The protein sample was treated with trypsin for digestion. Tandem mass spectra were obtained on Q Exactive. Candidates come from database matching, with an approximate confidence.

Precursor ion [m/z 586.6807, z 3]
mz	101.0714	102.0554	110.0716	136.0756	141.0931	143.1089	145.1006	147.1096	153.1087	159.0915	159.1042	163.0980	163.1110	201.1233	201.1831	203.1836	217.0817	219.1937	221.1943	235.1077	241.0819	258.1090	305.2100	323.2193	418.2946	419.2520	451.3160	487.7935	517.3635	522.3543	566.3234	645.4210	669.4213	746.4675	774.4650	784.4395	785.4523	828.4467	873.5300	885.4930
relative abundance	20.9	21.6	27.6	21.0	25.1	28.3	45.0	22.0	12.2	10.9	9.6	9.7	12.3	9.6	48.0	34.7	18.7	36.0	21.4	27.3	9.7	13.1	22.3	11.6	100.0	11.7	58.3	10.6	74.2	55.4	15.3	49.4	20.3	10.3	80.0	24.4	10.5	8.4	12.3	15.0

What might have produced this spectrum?
1) (itraq8)-LVQEVTDFAK(itraq8) [confident]

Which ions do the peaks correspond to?
451.32 y1, 522.35 y2, 669.42 y3, 784.44 y4, 885.49 y5, 418.29 b1, 517.36 b2, 645.42 b3, 774.47 b4, 873.53 b5, 746.47 a4, 201.12 int(VT), 217.08 int(TD), 258.11 int(QE), 101.07 immonium Q, 102.06 immonium E, 305.21 intact tag

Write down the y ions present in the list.
y1, y2, y3, y4 and y5.